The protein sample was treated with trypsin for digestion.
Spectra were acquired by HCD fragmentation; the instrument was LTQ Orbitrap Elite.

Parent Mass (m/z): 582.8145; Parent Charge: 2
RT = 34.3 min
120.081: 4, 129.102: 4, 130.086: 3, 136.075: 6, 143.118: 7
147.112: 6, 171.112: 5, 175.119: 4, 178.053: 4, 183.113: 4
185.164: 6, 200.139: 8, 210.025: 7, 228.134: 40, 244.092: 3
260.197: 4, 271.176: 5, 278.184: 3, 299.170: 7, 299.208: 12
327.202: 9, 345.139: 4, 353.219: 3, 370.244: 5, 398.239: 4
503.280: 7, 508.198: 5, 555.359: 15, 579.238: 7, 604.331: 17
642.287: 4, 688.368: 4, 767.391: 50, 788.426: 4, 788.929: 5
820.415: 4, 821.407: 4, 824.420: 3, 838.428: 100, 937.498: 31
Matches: {"GGLVAYTNEIK": 0.99}
Mods: none
Formula: C52H85N13O17
Calculated monoisotopic mass: 1163.6186 Da
Explained intensity: 78%
Cleavages seen: 7 of 10
Observed mass: 1163.614 Da
Labelled peaks:
- 147.112: y1+
- 260.197: y2+
- 503.280: y4+
- 604.331: y5+
- 767.391: y6+
- 838.428: y7+
- 937.498: y8+
- 228.134: b3+
- 327.202: b4+
- 398.239: b5+
- 129.102: y1-H2O+
- 130.086: y1-NH3+
- 820.415: y7-H2O+
- 821.407: y7-NH3+
- 200.139: a3+
- 299.208: a4+
- 370.244: a5+
- 143.118: int GL-CO
- 171.112: int GL
- 244.092: int NE
- 345.139: int TNE
- 136.075: Imm-Y